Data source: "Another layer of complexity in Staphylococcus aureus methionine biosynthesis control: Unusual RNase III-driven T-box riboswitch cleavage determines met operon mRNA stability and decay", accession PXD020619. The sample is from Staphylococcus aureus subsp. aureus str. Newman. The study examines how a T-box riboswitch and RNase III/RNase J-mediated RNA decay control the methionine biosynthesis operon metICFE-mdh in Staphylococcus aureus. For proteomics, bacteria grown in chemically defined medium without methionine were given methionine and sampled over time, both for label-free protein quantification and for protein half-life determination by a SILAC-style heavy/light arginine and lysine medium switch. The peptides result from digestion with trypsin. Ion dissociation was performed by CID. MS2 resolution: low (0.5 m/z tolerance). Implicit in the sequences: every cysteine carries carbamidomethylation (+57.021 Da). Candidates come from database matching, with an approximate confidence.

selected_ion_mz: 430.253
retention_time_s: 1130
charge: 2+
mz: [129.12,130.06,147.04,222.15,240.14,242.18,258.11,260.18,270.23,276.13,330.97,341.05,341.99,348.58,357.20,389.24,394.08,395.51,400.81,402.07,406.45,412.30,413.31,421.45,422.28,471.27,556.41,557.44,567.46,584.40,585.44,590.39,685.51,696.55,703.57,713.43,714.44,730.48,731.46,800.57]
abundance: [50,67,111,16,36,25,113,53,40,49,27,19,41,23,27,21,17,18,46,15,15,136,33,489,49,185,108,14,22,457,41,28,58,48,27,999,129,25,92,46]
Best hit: RISNLEK, high
Molecular formula: C36H66N12O12; Theoretical neutral mass: 858.4923 Da; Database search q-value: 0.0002; Species: Staphylococcus aureus; Stretches of unproven order: S3-N4
Matched peaks: {"130.06": "y1-NH3", "147.04": "y1", "242.18": "a2", "258.11": "y2-H2O", "270.23": "b2", "276.13": "y2", "389.24": "y3", "421.45": "parent-H2O++", "471.27": "b4", "556.41": "a5", "567.46": "b5-NH3", "584.40": "b5", "585.44": "b5 M+1", "590.39": "y5", "703.57": "y6", "713.43": "b6", "714.44": "b6 M+1"}